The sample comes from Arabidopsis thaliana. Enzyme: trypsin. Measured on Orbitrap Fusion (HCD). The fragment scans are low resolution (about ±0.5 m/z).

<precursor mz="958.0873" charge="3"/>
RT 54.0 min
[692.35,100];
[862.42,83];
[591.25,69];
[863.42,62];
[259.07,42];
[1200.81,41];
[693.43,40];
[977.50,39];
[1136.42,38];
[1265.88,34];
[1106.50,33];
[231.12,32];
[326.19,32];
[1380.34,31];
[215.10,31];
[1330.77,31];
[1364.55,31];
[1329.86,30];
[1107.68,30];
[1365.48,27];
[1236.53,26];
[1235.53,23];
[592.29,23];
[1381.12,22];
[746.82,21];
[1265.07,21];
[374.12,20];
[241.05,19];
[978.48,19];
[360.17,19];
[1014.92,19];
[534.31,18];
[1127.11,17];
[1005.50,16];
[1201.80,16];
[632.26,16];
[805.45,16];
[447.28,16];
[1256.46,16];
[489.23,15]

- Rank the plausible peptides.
  ITEEEEDEEYLKEEEDGLTGSGNTR
Confidence: 99%
Alternatives: none

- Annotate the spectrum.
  [(447.28, "y4"), (534.31, "y5"), (591.25, "y6"), (692.35, "y7"), (805.45, "y8"), (862.42, "y9"), (977.50, "y10"), (489.23, "y10^2"), (1106.50, "y11"), (1235.53, "y12"), (1364.55, "y13"), (746.82, "y14^2"), (1136.42, "y20^2"), (1200.81, "y21^2"), (1265.07, "y22^2"), (1329.86, "y23^2"), (1380.34, "y24^2"), (215.10, "b2"), (259.07, "y2-NH3"), (1127.11, "y20-H2O^2"), (326.19, "b3-H2O"), (1256.46, "y22-NH3^2 or y22-H2O^2"), (592.29, "y6 M+1"), (693.43, "y7 M+1"), (978.48, "y10 M+1"), (1365.48, "y13 M+1")]

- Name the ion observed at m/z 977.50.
  The ion y10 accounts for m/z 977.50: the last 10 residues (DGLTGSGNTR), charge 1+.

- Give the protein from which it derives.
  ISWI chromatin-remodeling complex ATPase CHR11 (CHR11, Q8RWY3), residues 153 to 177 (shared; other genes: 2).

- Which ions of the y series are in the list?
  y4, y5, y6, y7, y8, y9, y10, y11, y12, y13, y14, y20, y21, y22, y23 and y24.

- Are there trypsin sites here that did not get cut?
  No cut occurred after K12, so the count is 1.